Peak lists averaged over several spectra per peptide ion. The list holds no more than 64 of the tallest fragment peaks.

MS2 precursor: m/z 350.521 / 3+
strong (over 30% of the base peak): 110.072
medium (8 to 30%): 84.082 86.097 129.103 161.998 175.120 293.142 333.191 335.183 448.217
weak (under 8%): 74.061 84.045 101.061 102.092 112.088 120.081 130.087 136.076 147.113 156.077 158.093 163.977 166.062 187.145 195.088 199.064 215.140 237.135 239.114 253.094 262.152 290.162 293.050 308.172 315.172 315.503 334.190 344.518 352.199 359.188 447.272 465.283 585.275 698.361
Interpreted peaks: 74.061: imm. T, 86.097: imm. L/I, 110.072: imm. H, 112.088: imm. R-NH3, 158.093: y1-NH3, 175.120: y1, 187.145: int TL-CO, 215.140: int TL, 239.114: b2, 253.094: int HD, 262.152: y2, 293.142: y5²⁺, 333.191: y3, 334.190: b3-H2O, 344.518: p-H2O³⁺, 352.199: b3, 359.188: b6²⁺, 447.272: b4-H2O, 448.217: y4, 465.283: b4, 585.275: y5, 698.361: y6
Interpretation: HTLLHDASR
ID confidence: 0.99
Modifications: none
Molecular formula: C44H72N16O14
Calculated monoisotopic mass: 1048.5414 Da
Residues the ladder does not order: H1-T2

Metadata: The sample analysed here came from Escherichia coli. Method used for fragmentation: HCD.